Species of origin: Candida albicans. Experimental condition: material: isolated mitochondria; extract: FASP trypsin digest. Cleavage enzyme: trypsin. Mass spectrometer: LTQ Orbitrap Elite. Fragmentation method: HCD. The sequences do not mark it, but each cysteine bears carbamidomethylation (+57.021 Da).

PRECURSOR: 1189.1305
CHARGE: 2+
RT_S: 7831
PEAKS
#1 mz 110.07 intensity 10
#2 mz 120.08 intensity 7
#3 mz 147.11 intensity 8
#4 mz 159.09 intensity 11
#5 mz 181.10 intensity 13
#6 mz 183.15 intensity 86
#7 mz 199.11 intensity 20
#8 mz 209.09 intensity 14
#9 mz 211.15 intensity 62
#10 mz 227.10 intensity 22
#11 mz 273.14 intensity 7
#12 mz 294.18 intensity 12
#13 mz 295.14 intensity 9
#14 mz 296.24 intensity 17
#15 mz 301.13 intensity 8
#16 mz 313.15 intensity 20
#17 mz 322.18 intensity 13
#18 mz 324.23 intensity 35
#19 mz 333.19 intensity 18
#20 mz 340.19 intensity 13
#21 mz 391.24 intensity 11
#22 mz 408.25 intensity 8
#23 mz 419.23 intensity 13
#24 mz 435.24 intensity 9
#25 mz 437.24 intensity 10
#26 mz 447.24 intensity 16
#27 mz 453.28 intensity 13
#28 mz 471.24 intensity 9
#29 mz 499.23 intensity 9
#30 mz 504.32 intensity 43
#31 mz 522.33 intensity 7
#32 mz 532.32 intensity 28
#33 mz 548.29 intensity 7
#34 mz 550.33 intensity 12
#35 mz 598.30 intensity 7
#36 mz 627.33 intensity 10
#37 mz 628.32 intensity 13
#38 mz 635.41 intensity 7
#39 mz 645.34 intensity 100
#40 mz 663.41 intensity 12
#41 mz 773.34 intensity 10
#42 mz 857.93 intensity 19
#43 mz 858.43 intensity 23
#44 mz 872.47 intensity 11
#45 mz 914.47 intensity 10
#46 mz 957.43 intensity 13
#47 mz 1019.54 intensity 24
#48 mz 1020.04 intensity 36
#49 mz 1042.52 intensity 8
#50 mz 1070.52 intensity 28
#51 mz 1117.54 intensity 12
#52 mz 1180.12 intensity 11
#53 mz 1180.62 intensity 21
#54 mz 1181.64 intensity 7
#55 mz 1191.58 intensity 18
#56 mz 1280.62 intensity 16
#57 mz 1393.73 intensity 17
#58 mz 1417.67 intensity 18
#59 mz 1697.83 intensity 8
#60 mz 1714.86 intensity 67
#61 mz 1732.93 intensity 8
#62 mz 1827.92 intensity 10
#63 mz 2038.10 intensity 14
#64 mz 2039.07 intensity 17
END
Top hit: EPIPILPTVHYNMGGIPTNWK [very high, 99%]
Molecular formula: C111H169N27O29S
Calculated monoisotopic mass: 2376.2300 Da
Mass error: +6.9 ppm
Matched intensity: 79%
Cleavages seen: 14 of 20
Protein: Succinate dehydrogenase [ubiquinone] flavoprotein subunit, mitochondrial (SDH12, Q5A1E8)
Species: Candida albicans
Marked peaks: {"110.07": "Imm-H", "147.11": "y1", "159.09": "Imm-W", "183.15": "internal PI-28", "199.11": "a2", "209.09": "b2-18", "211.15": "internal PI", "227.10": "b2", "273.14": "internal HY-28", "295.14": "internal PTN-18", "301.13": "internal HY", "313.15": "internal PTN", "322.18": "b3-18", "324.23": "internal IPI", "333.19": "y2", "340.19": "b3", "419.23": "b4-18", "435.24": "internal PTVH", "437.24": "b4", "447.24": "y3", "499.23": "internal PTNW", "522.33": "a5", "532.32": "b5-18", "548.29": "y4", "550.33": "b5", "598.30": "internal PTVHY", "627.33": "y5-18", "628.32": "y5-17", "635.41": "a6", "645.34": "y5", "663.41": "b6", "857.93": "y15^2+", "858.43": "y15^2+ M+1", "872.47": "y8", "914.47": "y16^2+", "1019.54": "y18^2+", "1020.04": "y18^2+ M+1", "1117.54": "y10", "1180.12": "precursor-18^2+", "1180.62": "precursor-17^2+", "1280.62": "y11", "1417.67": "y12", "1697.83": "y15-17", "1714.86": "y15", "1732.93": "b16", "1827.92": "y16", "2038.10": "y18"}